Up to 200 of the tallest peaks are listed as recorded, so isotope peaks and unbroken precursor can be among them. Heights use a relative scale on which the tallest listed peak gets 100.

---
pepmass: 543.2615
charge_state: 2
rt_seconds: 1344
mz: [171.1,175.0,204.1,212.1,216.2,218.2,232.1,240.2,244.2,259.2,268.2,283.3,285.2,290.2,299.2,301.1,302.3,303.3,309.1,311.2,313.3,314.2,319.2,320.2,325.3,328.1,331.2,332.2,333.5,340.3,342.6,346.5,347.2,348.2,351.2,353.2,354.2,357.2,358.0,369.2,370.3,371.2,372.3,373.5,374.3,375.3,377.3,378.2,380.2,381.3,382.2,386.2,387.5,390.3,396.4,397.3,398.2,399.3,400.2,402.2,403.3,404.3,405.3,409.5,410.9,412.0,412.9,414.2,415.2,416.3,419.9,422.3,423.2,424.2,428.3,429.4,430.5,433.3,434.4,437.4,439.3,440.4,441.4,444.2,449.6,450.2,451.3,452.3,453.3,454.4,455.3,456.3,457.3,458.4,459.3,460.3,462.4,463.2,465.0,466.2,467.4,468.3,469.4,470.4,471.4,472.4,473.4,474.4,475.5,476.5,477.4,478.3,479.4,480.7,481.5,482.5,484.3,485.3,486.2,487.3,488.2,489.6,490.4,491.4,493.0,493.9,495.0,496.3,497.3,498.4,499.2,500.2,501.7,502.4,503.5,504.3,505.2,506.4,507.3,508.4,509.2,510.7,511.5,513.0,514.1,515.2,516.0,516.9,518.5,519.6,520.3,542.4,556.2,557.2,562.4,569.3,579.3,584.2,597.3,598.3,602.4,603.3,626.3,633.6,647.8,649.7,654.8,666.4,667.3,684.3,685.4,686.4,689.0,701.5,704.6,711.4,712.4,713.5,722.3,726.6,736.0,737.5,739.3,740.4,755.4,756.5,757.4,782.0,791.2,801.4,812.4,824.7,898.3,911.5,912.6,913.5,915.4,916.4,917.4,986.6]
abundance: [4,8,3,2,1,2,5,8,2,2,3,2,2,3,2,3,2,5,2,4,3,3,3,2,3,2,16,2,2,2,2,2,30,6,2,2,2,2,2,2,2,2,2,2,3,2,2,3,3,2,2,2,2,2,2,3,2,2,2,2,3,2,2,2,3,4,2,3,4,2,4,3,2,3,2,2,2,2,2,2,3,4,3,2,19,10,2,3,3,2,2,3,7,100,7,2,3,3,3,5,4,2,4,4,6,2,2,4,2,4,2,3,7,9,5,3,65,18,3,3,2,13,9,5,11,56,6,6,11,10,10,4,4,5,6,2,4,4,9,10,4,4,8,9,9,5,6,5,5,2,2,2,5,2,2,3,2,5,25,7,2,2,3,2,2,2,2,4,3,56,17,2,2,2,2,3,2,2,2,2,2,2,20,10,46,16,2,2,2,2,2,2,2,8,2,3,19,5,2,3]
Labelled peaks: [(290.2, "y2 +DR"), (347.2, "y3 +G"), (484.3, "y4 +H"), (597.3, "y5 +I"), (684.3, "y6 +S"), (755.4, "y7 +A"), (915.4, "y8 +C(+57.02)"), (458.4, "y8++"), (493.9, "y9++ +A"), (171.1, "b2 +VA"), (331.2, "b3 +C(+57.02)"), (402.2, "b4 +A"), (602.4, "b6 +SI"), (739.3, "b7 +H"), (911.5, "b9 +GD"), (666.4, "y6-H2O"), (485.3, "y4 isotope"), (598.3, "y5 isotope"), (685.4, "y6 isotope"), (740.4, "b7 isotope"), (756.5, "y7 isotope"), (912.6, "b9 isotope"), (916.4, "y8 isotope")]
Top candidate: VAC(+57.02)ASIHGDR
Est. probability: 0.99
Mass error: +0.1 ppm | Protein match: Probable eukaryotic initiation factor 4A (TCDM_00483, V5BS80) | Location: 410-419

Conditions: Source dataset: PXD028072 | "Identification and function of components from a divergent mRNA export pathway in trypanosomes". The sample was taken from Trypanosoma cruzi Dm28c. Conditions of this sample: strain: Dm28c; treatment: pull-down bait TcSub2. Proteins were cut into peptides with trypsin. Mass spectrometer used: LTQ Orbitrap XL ETD. Fragment tolerance: 0.5 m/z.